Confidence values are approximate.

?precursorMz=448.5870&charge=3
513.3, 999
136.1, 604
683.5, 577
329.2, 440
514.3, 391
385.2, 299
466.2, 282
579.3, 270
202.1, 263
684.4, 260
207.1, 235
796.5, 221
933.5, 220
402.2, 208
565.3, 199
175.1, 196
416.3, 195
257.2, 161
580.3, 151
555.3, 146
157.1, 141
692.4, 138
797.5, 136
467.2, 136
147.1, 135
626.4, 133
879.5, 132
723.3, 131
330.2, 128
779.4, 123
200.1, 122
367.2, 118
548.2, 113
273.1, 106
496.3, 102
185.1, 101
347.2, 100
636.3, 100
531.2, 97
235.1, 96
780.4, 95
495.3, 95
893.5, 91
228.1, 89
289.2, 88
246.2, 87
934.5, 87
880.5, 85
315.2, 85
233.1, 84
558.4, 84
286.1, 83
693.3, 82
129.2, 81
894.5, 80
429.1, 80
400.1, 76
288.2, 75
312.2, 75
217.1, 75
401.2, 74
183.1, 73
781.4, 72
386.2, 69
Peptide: SNAQM[+15.9949]IGLPIRK
Chance of being right: 99%
Modified residues: oxidation on M5
Chemical formula: C57H102N18O17S
Theoretical neutral mass: 1342.7391 Da
Precursor error: +0.0 ppm
Explained intensity: 37%
Bonds covered: 9 of 11
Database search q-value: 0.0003
Taxon: Trichodesmium erythraeum
Measured neutral mass: 1342.739 Da
Residues whose order the peaks leave open: S1-N2, I10-R11
Fragment assignments:
147.1	y1
202.1	b2
257.2	y4(2+)
273.1	b3
401.2	b4
416.3	y3
496.3	y4-NH3
513.3	y4
514.3	y4 13C
531.2	b5-NH3
548.2	b5
626.4	y5
683.5	y6
684.4	y6 13C
796.5	y7
797.5	y7 13C

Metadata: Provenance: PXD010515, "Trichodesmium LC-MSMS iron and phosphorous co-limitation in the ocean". Sampled organism(s): Trichodesmium erythraeum IMS101. The sample: strain: IMS101. Proteins were digested with trypsin. The spectra were recorded on Orbitrap Fusion. Fragment tolerance: 0.5 m/z.